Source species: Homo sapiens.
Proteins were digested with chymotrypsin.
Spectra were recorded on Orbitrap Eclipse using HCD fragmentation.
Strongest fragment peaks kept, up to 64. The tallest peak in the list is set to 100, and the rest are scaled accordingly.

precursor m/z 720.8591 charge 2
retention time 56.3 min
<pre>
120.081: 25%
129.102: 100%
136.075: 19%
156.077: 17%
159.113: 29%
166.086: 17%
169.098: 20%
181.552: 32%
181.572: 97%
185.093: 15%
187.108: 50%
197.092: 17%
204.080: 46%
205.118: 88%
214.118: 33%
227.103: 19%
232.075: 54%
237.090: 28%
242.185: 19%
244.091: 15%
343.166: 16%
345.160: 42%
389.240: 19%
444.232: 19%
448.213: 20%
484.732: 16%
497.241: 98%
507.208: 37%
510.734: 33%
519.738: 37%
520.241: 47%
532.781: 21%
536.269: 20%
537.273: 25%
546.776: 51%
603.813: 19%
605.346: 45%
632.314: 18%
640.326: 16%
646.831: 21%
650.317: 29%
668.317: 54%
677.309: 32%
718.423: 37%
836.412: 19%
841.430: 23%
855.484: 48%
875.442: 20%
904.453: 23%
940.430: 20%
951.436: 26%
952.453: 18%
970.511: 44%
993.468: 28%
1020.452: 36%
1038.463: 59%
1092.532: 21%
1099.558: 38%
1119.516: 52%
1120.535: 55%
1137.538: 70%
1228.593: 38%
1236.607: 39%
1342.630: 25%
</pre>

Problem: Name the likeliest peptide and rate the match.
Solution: C[Carbamidomethyl]AIVSHPADSVVSV
Conf.: 0.99

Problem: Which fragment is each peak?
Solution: 205.118 y2; 232.075 b2; 345.160 b3; 444.232 b4; 668.317 b6; 836.412 b8; 951.436 b9; 1038.463 b10; 519.738 b10^2; 1137.538 b11; 1236.607 b12; 187.108 y2-H2O; 650.317 b6-H2O; 1020.452 b10-H2O; 510.734 b10-H2O^2; 1119.516 b11-H2O; 204.080 a2; 640.326 a6; 520.241 b10^2 13C

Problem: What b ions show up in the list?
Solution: b2, b3, b4, b6, b8, b9, b10, b11 and b12.

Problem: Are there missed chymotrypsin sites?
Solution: No, none.

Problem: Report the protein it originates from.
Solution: Solute carrier family 25 member 3 (SLC25A3, Q00325), residues 277 to 290.